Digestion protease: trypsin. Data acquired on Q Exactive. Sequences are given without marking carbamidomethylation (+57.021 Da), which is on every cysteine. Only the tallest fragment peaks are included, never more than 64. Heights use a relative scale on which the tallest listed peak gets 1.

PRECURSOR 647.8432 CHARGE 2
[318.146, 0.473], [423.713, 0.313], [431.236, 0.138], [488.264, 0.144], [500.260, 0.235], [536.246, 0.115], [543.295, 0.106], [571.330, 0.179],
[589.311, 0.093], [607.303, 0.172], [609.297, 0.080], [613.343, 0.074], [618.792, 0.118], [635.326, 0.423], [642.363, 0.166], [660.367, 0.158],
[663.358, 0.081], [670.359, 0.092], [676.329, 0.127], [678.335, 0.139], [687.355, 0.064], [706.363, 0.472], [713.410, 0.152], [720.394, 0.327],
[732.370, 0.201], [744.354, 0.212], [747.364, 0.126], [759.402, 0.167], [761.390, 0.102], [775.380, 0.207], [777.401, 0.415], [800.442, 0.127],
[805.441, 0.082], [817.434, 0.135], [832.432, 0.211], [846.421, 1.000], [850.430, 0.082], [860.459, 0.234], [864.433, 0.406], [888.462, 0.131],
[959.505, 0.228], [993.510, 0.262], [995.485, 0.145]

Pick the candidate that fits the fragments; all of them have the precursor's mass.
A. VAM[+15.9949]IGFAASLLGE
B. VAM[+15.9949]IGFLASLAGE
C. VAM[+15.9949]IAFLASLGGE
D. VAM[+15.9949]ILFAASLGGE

A, VAM[+15.9949]IGFAASLLGE. Match counts for b and y ions: 7 for A, 5 for B, 3 for C and 3 for D.

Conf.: 99%
Fragment assignments: 318.146 = b(3) | 431.236 = b(4) | 488.264 = b(5) | 571.330 = b(6)-CH4SO | 635.326 = b(6) | 642.363 = b(7)-CH4SO | 660.367 = y(7) | 706.363 = b(7) | 777.401 = b(8) | 846.421 = b(9)-H2O | 864.433 = b(9) | 959.505 = b(10)-H2O